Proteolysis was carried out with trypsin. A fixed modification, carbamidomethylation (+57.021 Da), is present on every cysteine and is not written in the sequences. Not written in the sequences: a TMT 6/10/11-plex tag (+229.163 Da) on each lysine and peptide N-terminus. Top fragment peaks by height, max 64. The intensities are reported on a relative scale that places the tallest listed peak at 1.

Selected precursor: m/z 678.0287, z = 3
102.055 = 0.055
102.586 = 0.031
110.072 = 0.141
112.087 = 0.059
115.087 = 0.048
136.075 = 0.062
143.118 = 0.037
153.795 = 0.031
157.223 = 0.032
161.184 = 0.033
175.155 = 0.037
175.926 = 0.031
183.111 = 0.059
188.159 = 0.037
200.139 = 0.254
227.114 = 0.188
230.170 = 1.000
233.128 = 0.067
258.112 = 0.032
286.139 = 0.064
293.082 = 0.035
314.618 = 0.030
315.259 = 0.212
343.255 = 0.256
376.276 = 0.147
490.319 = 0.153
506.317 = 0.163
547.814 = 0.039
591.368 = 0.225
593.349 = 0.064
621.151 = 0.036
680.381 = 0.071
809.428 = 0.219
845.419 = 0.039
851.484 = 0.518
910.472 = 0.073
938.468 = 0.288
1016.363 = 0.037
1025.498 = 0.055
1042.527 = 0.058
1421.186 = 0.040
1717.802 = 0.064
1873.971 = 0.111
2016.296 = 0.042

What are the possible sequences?
LYSSEESRPYTNK
Certainty: 0.99

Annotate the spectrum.
376.276 (y1); 490.319 (y2); 591.368 (y3); 851.484 (y5); 547.814 (y7^2); 845.419 (y12^2); 343.255 (b1); 506.317 (b2); 593.349 (b3); 680.381 (b4); 809.428 (b5); 938.468 (b6); 1025.498 (b7); 315.259 (a1); 910.472 (a6); 102.055 (immonium E); 112.087 (immonium R-NH3); 136.075 (immonium Y); 230.170 (whole tag)

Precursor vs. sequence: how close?
The expected m/z is 678.0299, making the error -1.8 ppm.

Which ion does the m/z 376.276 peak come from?
m/z 376.276, ion y1, the last residue (K), charge 1+.

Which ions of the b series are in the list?
b1, b2, b3, b4, b5, b6 and b7.

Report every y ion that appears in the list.
y1, y2, y3, y5, y7 and y12.